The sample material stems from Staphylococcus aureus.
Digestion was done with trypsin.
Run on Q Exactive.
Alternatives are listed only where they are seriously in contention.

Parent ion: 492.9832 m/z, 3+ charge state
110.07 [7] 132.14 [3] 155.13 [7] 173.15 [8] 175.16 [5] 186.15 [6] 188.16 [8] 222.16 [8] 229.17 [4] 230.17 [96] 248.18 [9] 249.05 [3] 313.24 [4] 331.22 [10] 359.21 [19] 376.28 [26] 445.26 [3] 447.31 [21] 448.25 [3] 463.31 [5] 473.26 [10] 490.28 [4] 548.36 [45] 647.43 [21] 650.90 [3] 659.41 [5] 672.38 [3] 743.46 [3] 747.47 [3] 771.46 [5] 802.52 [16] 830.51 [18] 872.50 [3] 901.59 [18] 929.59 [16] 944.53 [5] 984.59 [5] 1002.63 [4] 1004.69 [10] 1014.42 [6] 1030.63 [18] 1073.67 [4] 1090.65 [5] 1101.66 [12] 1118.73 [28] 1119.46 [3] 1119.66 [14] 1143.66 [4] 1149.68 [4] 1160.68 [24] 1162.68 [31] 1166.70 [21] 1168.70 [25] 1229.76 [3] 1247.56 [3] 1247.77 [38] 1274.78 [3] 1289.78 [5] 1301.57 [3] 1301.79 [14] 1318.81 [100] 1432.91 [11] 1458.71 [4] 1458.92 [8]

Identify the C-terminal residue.
Lysine, symbol K.

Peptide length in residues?
Length: 7 residues.

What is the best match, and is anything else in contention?
  [TMT6plex]-ENK[TMT6plex]VTAK[TMT6plex] 0.99

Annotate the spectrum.
230.17 -> intact tag | 548.36 -> y3 | 1118.73 -> y6 | 376.28 -> y1 | 647.43 -> y4 | 447.31 -> y2 | 359.21 -> b1 | 1030.63 -> b5 | 830.51 -> b3 | 901.59 -> a4 | 929.59 -> b4 | 802.52 -> a3 | 1101.66 -> b6 | 1004.69 -> y5 | 331.22 -> a1 | 473.26 -> b2 | 1002.63 -> a5 | 1073.67 -> a6 | 445.26 -> a2